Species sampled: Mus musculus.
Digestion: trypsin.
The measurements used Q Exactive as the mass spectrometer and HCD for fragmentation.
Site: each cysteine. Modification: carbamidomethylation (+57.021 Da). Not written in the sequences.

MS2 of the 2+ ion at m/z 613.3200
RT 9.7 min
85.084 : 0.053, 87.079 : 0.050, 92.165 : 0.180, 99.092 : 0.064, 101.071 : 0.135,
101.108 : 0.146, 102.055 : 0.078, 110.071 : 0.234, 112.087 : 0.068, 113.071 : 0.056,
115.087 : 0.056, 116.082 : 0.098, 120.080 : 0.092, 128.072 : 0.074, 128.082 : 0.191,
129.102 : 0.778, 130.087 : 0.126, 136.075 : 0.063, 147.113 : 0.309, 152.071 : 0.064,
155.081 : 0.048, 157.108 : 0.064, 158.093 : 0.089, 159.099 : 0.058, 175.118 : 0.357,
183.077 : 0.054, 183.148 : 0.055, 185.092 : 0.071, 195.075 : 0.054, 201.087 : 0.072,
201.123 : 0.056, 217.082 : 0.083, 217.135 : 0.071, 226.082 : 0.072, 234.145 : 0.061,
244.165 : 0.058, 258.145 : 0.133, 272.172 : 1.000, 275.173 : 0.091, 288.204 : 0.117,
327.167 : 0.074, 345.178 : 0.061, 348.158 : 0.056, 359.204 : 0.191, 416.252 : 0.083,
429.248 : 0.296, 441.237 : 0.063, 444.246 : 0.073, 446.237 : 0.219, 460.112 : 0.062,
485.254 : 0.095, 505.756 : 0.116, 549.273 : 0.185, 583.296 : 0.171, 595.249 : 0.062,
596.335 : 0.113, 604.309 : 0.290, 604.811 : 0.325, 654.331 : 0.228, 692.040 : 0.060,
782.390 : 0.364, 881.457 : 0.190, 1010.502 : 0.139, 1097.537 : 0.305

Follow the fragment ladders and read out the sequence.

Given a precursor m/z of 613.3200 and a charge of 2+, the neutral mass equals 1224.625 Da.

The y ions, taken from the C-terminus, build up from water plus a proton (19.018):
y1 175.118: +156.100 = R
y3 359.204: +184.086 = a gap consistent with P + S
y4 446.237: +87.033 = S
y5 583.296: +137.059 = H
y6 654.331: +71.035 = A
y7 782.390: +128.059 = Q
y8 881.457: +99.067 = V
y9 1010.502: +129.045 = E
y10 1097.537: +87.035 = S
MH+ minus the last y ion: 128.10 = K

Stepping through the b ions from the N-terminus, beginning from a proton (1.007):
b(n) 345.178: +344.171 = an unresolved gap
b(n) 444.246: +99.068 = V

Putting the steps together: KSEVQAHS<184.086>R. This is not a full sequence.

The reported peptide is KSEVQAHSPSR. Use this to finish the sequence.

PS weighs 184.085, for the gap of 184.086.
Peptide mass: 1224.621 Da (calculated).

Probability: 99%
Annotation:
175.118,y1+
359.204,y3+
446.237,y4+
583.296,y5+
654.331,y6+
782.390,y7+
881.457,y8+
441.237,y8++
1010.502,y9+
505.756,y9++
1097.537,y10+
549.273,y10++
345.178,b3+
444.246,b4+
157.108,y1-H2O+
158.093,y1-NH3+
327.167,b3-H2O+
101.108,a1+
416.252,a4+
604.309,prec-H2O++
604.811,prec-NH3++
185.092,int. SP
217.082,int. SE
101.071,imm Q
102.055,imm E
110.071,imm H
112.087,imm R-NH3